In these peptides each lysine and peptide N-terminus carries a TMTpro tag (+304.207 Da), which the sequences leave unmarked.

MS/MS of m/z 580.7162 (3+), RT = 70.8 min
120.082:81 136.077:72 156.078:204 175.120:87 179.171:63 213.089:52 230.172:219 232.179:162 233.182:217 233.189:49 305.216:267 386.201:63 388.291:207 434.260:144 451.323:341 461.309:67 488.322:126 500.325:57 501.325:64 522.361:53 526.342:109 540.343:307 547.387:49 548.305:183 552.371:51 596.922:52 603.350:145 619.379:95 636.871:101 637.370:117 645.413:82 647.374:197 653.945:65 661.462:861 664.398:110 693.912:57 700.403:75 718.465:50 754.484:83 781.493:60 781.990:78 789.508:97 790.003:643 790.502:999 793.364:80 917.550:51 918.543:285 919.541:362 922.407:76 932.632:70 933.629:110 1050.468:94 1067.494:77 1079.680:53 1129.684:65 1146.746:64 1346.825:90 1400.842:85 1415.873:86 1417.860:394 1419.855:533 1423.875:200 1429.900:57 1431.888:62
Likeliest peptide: ENVKPIK
Assignment confidence: 98%
Modified residues: only the fixed ones | Elemental formula: C61[13C]21H141N13[15N]6O20 | Monoisotopic mass: 1739.1127 Da | Mass error: +8.1 ppm | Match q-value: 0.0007 | Protein: Remodeling and spacing factor 1 (Rsf1, E9PWW9) | Protein's organism: Mus musculus | Neutral mass: 1739.127 Da | Stretches of unproven order: P5-I6
Annotation: 661.462 y3; 451.323 y1; 540.343 b4²⁺; 305.216 cleaved tag; 647.374 b3; 548.305 b2; 434.260 b1; 619.379 a3; 645.413 b6²⁺; 653.945 y6²⁺; 1079.680 b4; 596.922 y5²⁺; 547.387 y4²⁺

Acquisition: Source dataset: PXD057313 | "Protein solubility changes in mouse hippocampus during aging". The sample under study is from Mus musculus. Enzyme used for proteolysis: trypsin. How were the spectra acquired? On Orbitrap Exploris 480, using HCD.